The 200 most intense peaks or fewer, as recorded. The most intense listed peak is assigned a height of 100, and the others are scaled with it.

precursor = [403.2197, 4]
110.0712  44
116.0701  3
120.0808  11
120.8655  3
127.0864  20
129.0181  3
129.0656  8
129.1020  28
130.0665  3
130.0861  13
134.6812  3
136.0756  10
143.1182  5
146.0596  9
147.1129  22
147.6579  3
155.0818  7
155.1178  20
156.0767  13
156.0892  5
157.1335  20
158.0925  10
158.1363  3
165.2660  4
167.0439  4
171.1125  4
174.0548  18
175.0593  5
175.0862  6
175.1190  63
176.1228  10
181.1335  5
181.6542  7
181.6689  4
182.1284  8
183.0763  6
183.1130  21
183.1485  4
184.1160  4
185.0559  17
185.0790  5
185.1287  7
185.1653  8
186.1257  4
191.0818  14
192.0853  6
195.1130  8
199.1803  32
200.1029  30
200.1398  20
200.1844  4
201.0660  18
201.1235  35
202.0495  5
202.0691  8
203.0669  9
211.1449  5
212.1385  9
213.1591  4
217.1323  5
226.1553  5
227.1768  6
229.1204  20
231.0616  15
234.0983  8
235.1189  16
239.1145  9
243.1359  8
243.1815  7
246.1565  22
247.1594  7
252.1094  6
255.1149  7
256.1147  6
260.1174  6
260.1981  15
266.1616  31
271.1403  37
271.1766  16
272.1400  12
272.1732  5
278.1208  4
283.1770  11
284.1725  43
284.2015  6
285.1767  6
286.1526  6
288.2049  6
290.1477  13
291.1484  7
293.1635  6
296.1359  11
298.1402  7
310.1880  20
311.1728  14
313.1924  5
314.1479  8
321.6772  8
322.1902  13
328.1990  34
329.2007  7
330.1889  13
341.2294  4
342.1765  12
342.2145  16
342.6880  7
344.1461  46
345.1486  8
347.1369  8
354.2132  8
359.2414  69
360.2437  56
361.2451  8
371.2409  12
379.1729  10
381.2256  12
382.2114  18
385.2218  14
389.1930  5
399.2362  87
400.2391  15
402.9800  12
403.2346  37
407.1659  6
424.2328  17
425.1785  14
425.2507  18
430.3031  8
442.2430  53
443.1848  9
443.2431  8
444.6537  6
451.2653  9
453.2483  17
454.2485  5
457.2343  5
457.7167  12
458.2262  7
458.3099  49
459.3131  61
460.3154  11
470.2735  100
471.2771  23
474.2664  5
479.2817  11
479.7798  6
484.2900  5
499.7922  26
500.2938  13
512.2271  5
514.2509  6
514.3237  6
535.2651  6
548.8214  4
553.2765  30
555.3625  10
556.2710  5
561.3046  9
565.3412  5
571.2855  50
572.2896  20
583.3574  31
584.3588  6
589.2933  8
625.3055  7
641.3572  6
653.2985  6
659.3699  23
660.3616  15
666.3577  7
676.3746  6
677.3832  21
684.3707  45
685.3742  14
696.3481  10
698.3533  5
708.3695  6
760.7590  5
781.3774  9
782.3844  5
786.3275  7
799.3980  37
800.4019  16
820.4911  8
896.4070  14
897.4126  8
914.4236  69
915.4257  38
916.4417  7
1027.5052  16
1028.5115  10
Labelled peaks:
m/z 110.0712: immonium H
m/z 129.1020: y1-H2O
m/z 130.0861: y1-NH3
m/z 147.1129: y1
m/z 156.0892: b3-NH3(2+)
m/z 157.1335: internal AI-CO
m/z 158.1363: internal AI-CO+i
m/z 182.1284: b2-H2O
m/z 183.1130: b2-NH3
m/z 184.1160: b2-NH3+i
m/z 185.1287: internal AI
m/z 199.1803: internal IL-CO
m/z 200.1029: internal AQ
m/z 200.1398: b2
m/z 200.1844: internal IL-CO+i
m/z 201.1235: internal LD-CO
m/z 203.0669: internal DD-CO
m/z 227.1768: internal IL
m/z 229.1204: internal LD
m/z 231.0616: internal DD
m/z 239.1145: internal TH
m/z 243.1359: internal LE
m/z 266.1616: y2-H2O
m/z 271.1403: internal AQA
m/z 283.1770: b6-H2O(2+)
m/z 284.1725: y2
m/z 285.1767: y2+i
m/z 296.1359: internal GTH
m/z 310.1880: b3-H2O
m/z 311.1728: b3-NH3
m/z 328.1990: b3
m/z 329.2007: b3+i
m/z 342.1765: internal AQAA
m/z 342.6880: y6(2+)
m/z 344.1461: internal LDD
m/z 345.1486: internal LDD+i
m/z 371.2409: a4
m/z 381.2256: b4-H2O
m/z 382.2114: b4-NH3
m/z 385.2218: y3
m/z 399.2362: b4
m/z 400.2391: b4+i
m/z 424.2328: y4-H2O
m/z 425.1785: internal EGTH
m/z 442.2430: y4
m/z 443.2431: y4+i
m/z 453.2483: b5-NH3
m/z 454.2485: b5-NH3+i
m/z 457.2343: internal ILDD
m/z 457.7167: y8(2+)
m/z 470.2735: b5
m/z 471.2771: b5+i
m/z 553.2765: y5-H2O
m/z 555.3625: a6
m/z 571.2855: y5
m/z 572.2896: y5+i
m/z 583.3574: b6
m/z 584.3588: b6+i
m/z 666.3577: y6-H2O
m/z 684.3707: y6
m/z 685.3742: y6+i
m/z 799.3980: y7
m/z 800.4019: y7+i
m/z 896.4070: y8-H2O
m/z 897.4126: y8-H2O+i
m/z 914.4236: y8
m/z 915.4257: y8+i
m/z 1027.5052: y9
m/z 1028.5115: y9+i
Sequence: KAQAAILDDLEGTHK [confident]
Mods: none
Chemical formula: C69H116N20O24
Precursor mass error: +1.6 ppm
Explained intensity: 53%
Cleavages seen: 13 of 14
Organism: Mycobacterium tuberculosis
Residues whose order the peaks leave open: K1-A2

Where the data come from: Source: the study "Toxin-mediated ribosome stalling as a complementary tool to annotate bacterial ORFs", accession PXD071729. The biological material was derived from Mycobacterium tuberculosis H37Rv. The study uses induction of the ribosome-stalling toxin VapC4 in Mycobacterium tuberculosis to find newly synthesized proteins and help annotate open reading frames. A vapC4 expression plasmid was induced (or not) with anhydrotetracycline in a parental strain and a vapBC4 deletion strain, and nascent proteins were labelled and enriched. Enzyme used for proteolysis: trypsin. MS/MS acquired on Orbitrap Eclipse.